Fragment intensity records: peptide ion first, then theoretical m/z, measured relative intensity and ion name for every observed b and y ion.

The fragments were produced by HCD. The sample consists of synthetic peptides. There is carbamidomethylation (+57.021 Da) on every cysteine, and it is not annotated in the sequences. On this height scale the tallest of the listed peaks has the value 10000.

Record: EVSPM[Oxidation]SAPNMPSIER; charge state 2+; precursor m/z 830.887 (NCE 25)
1432.66 <242> = y13
1345.62 <524> = y12
1248.57 <162> = y11
1101.54 <1156> = y10
1060.44 <367> = b10
1014.50 <734> = y9
943.47 <6431> = y8
846.41 <160> = y7
732.37 <238> = y6
718.31 <875> = b7
716.83 <3274> = y13^2
673.32 <10000> = y12^2
624.79 <235> = y11^2
601.33 <1823> = y5
504.28 <67> = y4
417.25 <97> = y3
316.15 <168> = b3
304.16 <226> = y2
229.12 <165> = b2
175.12 <205> = y1

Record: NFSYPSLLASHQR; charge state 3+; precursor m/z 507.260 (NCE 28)
1008.56 <1440> = y9
911.51 <731> = y8
824.47 <579> = y7
711.39 <1449> = y6
703.36 <376> = y12^2
629.83 <2495> = y11^2
598.31 <2234> = y5
586.31 <2112> = y10^2
527.27 <1309> = y4
504.78 <10000> = y9^2
456.26 <474> = y8^2
440.24 <613> = y3
412.74 <273> = y7^2
356.20 <279> = y6^2
349.15 <514> = b3
303.18 <349> = y2
299.66 <353> = y5^2
262.12 <2017> = b2
175.12 <967> = y1

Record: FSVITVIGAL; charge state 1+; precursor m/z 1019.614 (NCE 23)
888.52 <10000> = b9
817.48 <2827> = b8
760.46 <4973> = b7
647.38 <7324> = b6
573.36 <1492> = y6
548.31 <1635> = b5
472.31 <839> = y5
447.26 <1334> = b4
373.24 <472> = y4
334.18 <379> = b3

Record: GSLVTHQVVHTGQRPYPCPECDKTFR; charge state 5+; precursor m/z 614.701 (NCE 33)
1212.51 <519> = y9
1174.06 <539> = y19^2
1124.52 <847> = y18^2
1074.99 <1421> = y17^2
1052.48 <5771> = y8
1006.46 <4565> = y16^2
955.94 <1982> = y15^2
955.43 <1466> = y7
921.52 <1301> = b9
905.10 <1399> = y22^3
871.41 <1328> = y21^3
826.39 <10000> = y6
825.73 <3110> = y20^3
822.45 <1737> = b8
783.04 <2622> = y19^3
750.02 <2571> = y18^3
723.38 <1602> = b7
716.99 <5820> = y17^3
673.34 <2308> = b18^3
671.31 <4675> = y16^3
666.36 <4236> = y5
655.29 <2637> = y10^2
637.63 <1655> = y15^3
595.32 <826> = b6
551.33 <5703> = y4
529.79 <853> = b10^2
526.75 <5435> = y8^2
458.26 <844> = b5
423.24 <5918> = y3
413.70 <3784> = y6^2
357.21 <1110> = b4
333.68 <754> = y5^2
322.19 <1526> = y2
276.17 <1152> = y4^2
258.14 <5063> = b3
175.12 <3459> = y1
145.06 <2927> = b2

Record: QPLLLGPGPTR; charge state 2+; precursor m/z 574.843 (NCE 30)
1020.62 <59> = y10
974.57 <42> = b10
923.57 <1908> = y9
810.48 <1071> = y8
697.40 <4839> = y7
584.32 <10000> = y6
527.29 <2283> = y5
510.81 <164> = y10^2
452.29 <101> = b4
430.24 <183> = y4
405.75 <62> = y8^2
373.22 <131> = y3
349.20 <100> = y7^2
339.20 <291> = b3
292.66 <53> = y6^2
264.15 <101> = y5^2
226.12 <125> = b2
175.12 <370> = y1

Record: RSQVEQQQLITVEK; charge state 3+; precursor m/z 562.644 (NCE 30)
1086.62 <339> = y9
984.49 <1466> = b8
958.56 <1647> = y8
856.43 <2520> = b7
830.50 <3879> = y7
728.37 <4924> = b6
702.44 <7324> = y6
656.35 <1068> = b11^2
600.31 <9067> = b5
589.36 <7280> = y5
549.29 <1290> = b9^2
492.75 <1700> = b8^2
476.27 <5581> = y4
471.27 <10000> = b4
428.72 <1836> = b7^2
375.22 <1417> = y3
372.20 <4336> = b3
364.69 <1582> = b6^2
300.66 <1685> = b5^2
276.16 <2308> = y2
244.14 <346> = b2
147.11 <2242> = y1

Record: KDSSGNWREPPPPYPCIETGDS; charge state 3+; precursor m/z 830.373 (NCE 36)
1254.59 <569> = b11
1060.48 <1472> = b9
1055.99 <679> = b18^2
934.92 <1880> = b16^2
931.44 <448> = b8
878.36 <1508> = y8
806.38 <10000> = b14^2
724.85 <4131> = b13^2
676.32 <6519> = b12^2
627.80 <5562> = b11^2
621.27 <403> = y6
579.27 <2708> = b10^2
530.74 <851> = b9^2
466.22 <600> = b8^2
379.15 <2087> = y4
278.10 <477> = y3
244.13 <1324> = b2
221.08 <2474> = y2
106.05 <1643> = y1

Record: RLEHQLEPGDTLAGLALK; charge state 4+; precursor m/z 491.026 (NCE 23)
906.48 <1879> = b7
786.51 <226> = y8
777.44 <407> = b6
759.39 <442> = b14^2
730.88 <73> = b13^2
695.36 <1484> = b12^2
685.46 <1184> = y7
664.35 <219> = b5
638.82 <10000> = b11^2
588.29 <4875> = b10^2
572.38 <9888> = y6
536.29 <241> = b4
530.78 <748> = b9^2
506.60 <53> = b14^3
502.27 <100> = b8^2
501.34 <5430> = y5
487.59 <216> = b13^3
463.91 <153> = b12^3
453.74 <1704> = b7^2
444.32 <446> = y4
426.21 <663> = b11^3
399.24 <60> = b3
393.76 <253> = y8^2
392.53 <88> = b10^3
389.22 <100> = b6^2
343.23 <707> = y7^2
332.68 <52> = b5^2
331.23 <589> = y3
286.69 <992> = y6^2
260.20 <319> = y2
251.17 <52> = y5^2
147.11 <259> = y1

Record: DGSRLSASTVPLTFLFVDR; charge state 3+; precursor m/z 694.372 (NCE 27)
1184.63 <264> = b12
1107.62 <10000> = y9
1010.57 <1140> = y8
974.49 <9292> = b10
897.48 <4656> = y7
875.42 <4744> = b9
846.95 <131> = b16^2
796.44 <2576> = y6
774.37 <442> = b8
773.42 <207> = b15^2
687.34 <586> = b7
649.37 <1924> = y5
643.34 <184> = b13^2
603.85 <243> = y10^2
554.31 <6021> = y9^2
536.28 <2764> = y4
536.28 <2764> = b11^2
487.75 <356> = b10^2
438.21 <287> = b9^2
398.72 <144> = y6^2
389.21 <625> = y3
344.17 <289> = b7^2
290.15 <308> = y2
175.12 <695> = y1

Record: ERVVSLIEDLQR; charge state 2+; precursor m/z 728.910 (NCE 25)
1282.70 <1278> = b11
1171.67 <1460> = y10
1154.64 <599> = b10
1072.60 <533> = y9
1041.56 <6694> = b9
973.53 <787> = y8
926.53 <1448> = b8
797.49 <493> = b7
773.42 <500> = y6
684.40 <654> = b6
664.39 <10000> = y11^2
660.33 <682> = y5
531.29 <1616> = y4
484.29 <298> = b4
416.26 <7539> = y3
303.18 <617> = y2
286.15 <1329> = b2
175.12 <2050> = y1

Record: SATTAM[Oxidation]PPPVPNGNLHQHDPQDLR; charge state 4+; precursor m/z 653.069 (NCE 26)
1016.01 <1851> = y18^2
1008.49 <238> = y8
969.47 <555> = b10
967.48 <1024> = y17^2
918.96 <1395> = y16^2
880.43 <387> = y7
870.43 <418> = y15^2
820.90 <10000> = y14^2
817.73 <96> = y22^3
812.39 <826> = b23^3
773.35 <756> = b8
772.37 <599> = y13^2
743.37 <239> = y6
726.69 <777> = y19^3
715.35 <538> = y12^2
677.68 <6577> = y18^3
676.30 <294> = b7
645.33 <2100> = y17^3
628.34 <1622> = y5
579.24 <648> = b6
573.28 <74> = y9^2
547.60 <4365> = y14^3
515.25 <109> = y13^3
432.21 <354> = b5
314.67 <61> = y5^2
288.20 <1709> = y2
260.12 <140> = b3
159.08 <713> = b2

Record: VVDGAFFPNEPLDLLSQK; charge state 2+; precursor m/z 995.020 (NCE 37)
1547.81 <480> = y13
1400.74 <1511> = y12
1253.67 <7822> = y11
1156.62 <1249> = y10
1042.58 <1902> = y9
913.54 <10000> = y8
816.48 <980> = y7
703.40 <3867> = y6
627.34 <568> = y11^2
588.37 <6562> = y5
475.29 <4417> = y4
442.23 <2751> = b5
371.19 <1440> = b4
362.20 <7402> = y3
314.17 <1479> = b3
275.17 <1572> = y2
199.14 <3369> = b2
147.11 <1909> = y1

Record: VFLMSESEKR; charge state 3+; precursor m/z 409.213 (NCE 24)
866.40 <2610> = y7
735.36 <5107> = y6
648.33 <812> = y5
563.78 <5713> = y9^2
519.29 <824> = y4
490.25 <10000> = y8^2
433.71 <4106> = y7^2
432.26 <261> = y3
368.19 <1627> = y6^2
360.23 <109> = b3
303.21 <652> = y2
260.15 <80> = y4^2
247.14 <2119> = b2
175.12 <558> = y1

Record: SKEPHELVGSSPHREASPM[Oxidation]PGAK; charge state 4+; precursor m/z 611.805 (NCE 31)
933.46 <1821> = y18^2
868.94 <2408> = y17^2
821.42 <1185> = b7
812.40 <4580> = y16^2
762.86 <10000> = y15^2
743.70 <1334> = y21^3
734.35 <680> = y14^2
724.02 <3210> = b20^3
708.33 <1464> = b6
703.34 <1427> = y7
700.68 <3862> = y20^3
691.67 <1106> = b19^3
690.84 <901> = y13^2
668.33 <3362> = y19^3
647.32 <2771> = y12^2
616.31 <671> = y6
579.29 <1343> = b5
460.75 <1243> = b8^2
431.88 <477> = y12^3
411.21 <4397> = b7^2
372.22 <2869> = y4
354.67 <4543> = b6^2
345.18 <2341> = b3
290.15 <1445> = b5^2
218.15 <514> = y2
216.13 <2247> = b2
173.09 <671> = b3^2
147.11 <1272> = y1